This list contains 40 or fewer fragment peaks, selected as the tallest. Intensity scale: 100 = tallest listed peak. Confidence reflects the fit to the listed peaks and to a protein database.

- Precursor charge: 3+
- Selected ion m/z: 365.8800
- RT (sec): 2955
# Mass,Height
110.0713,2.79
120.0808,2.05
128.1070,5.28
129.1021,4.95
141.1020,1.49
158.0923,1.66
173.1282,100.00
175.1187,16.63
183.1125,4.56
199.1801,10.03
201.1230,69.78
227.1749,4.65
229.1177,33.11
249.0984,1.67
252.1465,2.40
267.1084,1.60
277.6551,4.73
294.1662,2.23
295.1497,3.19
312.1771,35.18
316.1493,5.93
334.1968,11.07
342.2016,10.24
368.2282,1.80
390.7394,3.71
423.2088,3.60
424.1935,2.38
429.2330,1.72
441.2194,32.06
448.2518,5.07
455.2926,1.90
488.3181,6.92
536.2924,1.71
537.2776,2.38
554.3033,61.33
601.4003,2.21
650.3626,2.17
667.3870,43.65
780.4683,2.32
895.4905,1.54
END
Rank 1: SLDLLLEHR
How sure: fairly confident, 90%
Modifications: none | Theoretical neutral mass: 1094.6084 Da | Share of listed intensity explained: 94% | Cleavages seen: 7 of 8 | Protein match: ADP-ribose glycohydrolase MACROD1 (MACROD1, Q9BQ69) | Protein's organism: Homo sapiens | Observed mass: 1094.618 Da
Marked peaks:
* 175.1187 = y1 +R
* 312.1771 = y2 +H
* 441.2194 = y3 +E
* 554.3033 = y4 +L
* 277.6551 = y4(2+)
* 667.3870 = y5 +L
* 334.1968 = y5(2+)
* 780.4683 = y6 +L
* 390.7394 = y6(2+)
* 895.4905 = y7 +D
* 448.2518 = y7(2+)
* 201.1230 = b2 +SL
* 316.1493 = b3 +D
* 429.2330 = b4 +L
* 158.0923 = y1-17
* 294.1662 = y2-18
* 295.1497 = y2-17
* 423.2088 = y3-18
* 424.1935 = y3-17
* 536.2924 = y4-18
* 537.2776 = y4-17
* 650.3626 = y5-17
* 183.1125 = b2-18
* 173.1282 = a2
* 199.1801 = internal LL-28
* 227.1749 = internal LL
* 229.1177 = internal LD
* 249.0984 = internal EH-18
* 267.1084 = internal EH
* 342.2016 = internal LDL
* 110.0713 = imm. H

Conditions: Source species: Homo sapiens. Dissociation method: HCD.